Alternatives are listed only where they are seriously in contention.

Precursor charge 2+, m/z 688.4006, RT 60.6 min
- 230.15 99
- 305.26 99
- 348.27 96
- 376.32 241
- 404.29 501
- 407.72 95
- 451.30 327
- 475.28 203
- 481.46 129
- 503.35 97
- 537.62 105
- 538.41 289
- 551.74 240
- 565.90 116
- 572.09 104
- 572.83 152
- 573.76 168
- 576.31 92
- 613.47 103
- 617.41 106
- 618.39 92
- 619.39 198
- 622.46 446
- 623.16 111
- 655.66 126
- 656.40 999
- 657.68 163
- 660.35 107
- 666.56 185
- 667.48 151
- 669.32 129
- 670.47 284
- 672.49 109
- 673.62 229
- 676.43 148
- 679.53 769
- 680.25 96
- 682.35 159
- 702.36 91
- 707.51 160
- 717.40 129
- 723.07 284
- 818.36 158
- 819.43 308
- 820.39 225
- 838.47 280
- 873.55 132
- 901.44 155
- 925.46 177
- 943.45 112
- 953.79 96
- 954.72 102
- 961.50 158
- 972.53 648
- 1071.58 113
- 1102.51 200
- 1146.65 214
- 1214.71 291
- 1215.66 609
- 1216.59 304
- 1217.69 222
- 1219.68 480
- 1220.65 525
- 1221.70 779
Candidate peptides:
1. [TMTpro]-VATMMSK[TMTpro] [confident, 99%]
Mods: a TMTpro tag on the N-terminus and a TMTpro tag on K7 | Elemental formula: C47[13C]14H108N10[15N]4O16S2 | Precursor error: +0.5 ppm | Explained intensity: 27% | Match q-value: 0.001 | Protein match: F-box only protein 30 (FBXO30, Q8TB52) | Position in protein: 138-144 | Precursor neutral mass: 1374.787 Da
Interpreted peaks:
451.30	y1 +K[TMTpro]
538.41	y2 +S
669.32	y3 +M
901.44	y5 +TM
972.53	y6 +A
404.29	b1 +[TMTpro]-V
475.28	b2 +A
576.31	b3 +T
707.51	b4 +M
838.47	b5 +M
925.46	b6 +S
376.32	a1
679.53	parent-H2O 2+

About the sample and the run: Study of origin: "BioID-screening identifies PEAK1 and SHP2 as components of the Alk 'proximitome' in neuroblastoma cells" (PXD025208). The biological source of the sample is Homo sapiens. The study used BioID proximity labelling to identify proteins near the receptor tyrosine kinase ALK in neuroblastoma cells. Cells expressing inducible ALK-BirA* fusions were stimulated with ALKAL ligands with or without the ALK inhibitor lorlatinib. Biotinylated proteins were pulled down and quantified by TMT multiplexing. The sample was digested using trypsin. Spectra were recorded on Orbitrap Fusion Lumos using CID fragmentation. Fragment tolerance: 0.5 m/z.